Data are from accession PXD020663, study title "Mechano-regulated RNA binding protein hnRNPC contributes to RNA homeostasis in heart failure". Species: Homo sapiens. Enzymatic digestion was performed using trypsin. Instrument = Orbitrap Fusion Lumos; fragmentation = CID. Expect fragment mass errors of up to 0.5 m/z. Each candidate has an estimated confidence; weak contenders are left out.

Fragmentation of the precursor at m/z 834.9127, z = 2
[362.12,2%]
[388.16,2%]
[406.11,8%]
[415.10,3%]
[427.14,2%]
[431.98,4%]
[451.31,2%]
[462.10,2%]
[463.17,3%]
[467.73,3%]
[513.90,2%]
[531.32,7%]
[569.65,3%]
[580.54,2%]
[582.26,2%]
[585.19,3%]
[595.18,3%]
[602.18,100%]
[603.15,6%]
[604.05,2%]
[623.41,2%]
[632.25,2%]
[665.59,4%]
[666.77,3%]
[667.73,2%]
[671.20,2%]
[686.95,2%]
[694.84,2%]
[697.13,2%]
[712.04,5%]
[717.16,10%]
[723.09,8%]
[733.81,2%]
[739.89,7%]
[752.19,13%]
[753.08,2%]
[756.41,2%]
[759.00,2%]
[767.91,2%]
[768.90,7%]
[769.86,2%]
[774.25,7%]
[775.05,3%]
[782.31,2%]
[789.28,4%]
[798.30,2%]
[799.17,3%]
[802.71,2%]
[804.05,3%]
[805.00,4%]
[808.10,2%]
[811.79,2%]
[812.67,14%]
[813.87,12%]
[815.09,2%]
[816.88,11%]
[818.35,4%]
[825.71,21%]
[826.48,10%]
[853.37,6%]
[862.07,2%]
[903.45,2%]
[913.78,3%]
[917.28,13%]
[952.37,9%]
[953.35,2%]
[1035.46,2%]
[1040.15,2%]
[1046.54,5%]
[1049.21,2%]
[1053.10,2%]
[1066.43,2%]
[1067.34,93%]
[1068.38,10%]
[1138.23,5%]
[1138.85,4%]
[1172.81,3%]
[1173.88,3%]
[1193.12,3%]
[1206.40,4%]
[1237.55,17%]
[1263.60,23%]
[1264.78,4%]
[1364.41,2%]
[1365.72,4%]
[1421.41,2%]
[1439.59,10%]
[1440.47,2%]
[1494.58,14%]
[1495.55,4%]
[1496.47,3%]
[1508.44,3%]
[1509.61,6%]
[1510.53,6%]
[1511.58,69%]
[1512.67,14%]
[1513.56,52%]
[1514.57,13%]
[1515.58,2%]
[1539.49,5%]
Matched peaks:
mz,ion
431.98,y3 +QER
602.18,y5 +AV
717.16,y6 +D
917.28,y8 +TV
1206.40,y10 +C[Carbamidomethyl]E
1263.60,y11 +G
632.25,y11²⁺
406.11,b1 +[TMTpro]-T
463.17,b2 +G
752.19,b4 +C[Carbamidomethyl]E
853.37,b5 +T
952.37,b6 +V
1067.34,b7 +D
1237.55,b9 +AV
1494.58,b11 +QE
415.10,y3-NH3
585.19,y5-NH3
798.30,y7-H2O
799.17,y7-NH3
595.18,a3
825.71,p-H2O²⁺
603.15,y5 isotope
753.08,b4 isotope
953.35,b6 isotope
1068.38,b7 isotope
1264.78,y11 isotope
1495.55,b11 isotope
ID: [TMTpro]-TGC[Carbamidomethyl]ETVDAVQER [high]
Modified residues: a TMTpro tag on the N-terminus and carbamidomethylation on C3
Molecular formula: C61[13C]7H114N18[15N]2O26S
Theoretical neutral mass: 1667.8109 Da
Precursor mass error: -0.1 ppm
Intensity explained: 49%
Bonds covered: 8 of 11
Precursor neutral mass: 1667.811 Da
Order taken from the database: C3-E4, A8-V9, Q10-E11